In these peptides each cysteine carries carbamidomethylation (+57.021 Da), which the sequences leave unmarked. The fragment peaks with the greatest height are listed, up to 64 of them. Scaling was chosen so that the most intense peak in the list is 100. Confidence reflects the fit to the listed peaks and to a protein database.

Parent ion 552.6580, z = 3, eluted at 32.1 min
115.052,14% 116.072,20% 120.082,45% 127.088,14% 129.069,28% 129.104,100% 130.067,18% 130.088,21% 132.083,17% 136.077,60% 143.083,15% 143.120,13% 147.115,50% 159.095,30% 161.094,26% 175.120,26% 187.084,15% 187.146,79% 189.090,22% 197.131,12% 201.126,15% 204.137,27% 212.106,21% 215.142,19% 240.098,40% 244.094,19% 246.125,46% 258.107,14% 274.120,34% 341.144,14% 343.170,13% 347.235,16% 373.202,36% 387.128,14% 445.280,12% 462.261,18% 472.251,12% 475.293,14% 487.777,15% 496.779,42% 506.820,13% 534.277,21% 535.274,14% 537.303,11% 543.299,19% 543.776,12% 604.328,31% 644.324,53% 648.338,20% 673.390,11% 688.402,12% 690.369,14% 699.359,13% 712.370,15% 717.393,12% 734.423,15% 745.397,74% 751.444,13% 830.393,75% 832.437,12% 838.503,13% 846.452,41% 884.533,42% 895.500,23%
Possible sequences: {"STDQVIKPVNVGALSK": "90%"}
Modified residues: none
Elemental formula: C72H126N20O24
Theoretical neutral mass: 1654.9254 Da
Error: +16.2 ppm
Matched intensity: 24%
Backbone bonds with an ion: 7 of 15
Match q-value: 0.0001
Taxon: Homo sapiens
Precursor neutral mass: 1654.952 Da
Order taken from the database: S1-T2, D3-I6, P8-V9, N10-V11, G12-A13, L14-S15
Ions assigned: y1 at 147.115, y3 at 347.235, y5 at 475.293, y7 at 688.402, y9 at 884.533, y10++ at 506.820, y14++ at 734.423, b2 at 189.090, b6 at 644.324, y1-H2O at 129.104, y1-NH3 at 130.088, y4-NH3++ at 201.126, a2 at 161.094

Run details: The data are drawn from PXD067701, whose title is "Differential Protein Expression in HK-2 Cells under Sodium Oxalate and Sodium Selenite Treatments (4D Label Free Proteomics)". Organism(s): Homo sapiens. The sample: strain: HK-2; material: cells. Digest: trypsin. Instrument = Q Exactive; fragmentation = HCD.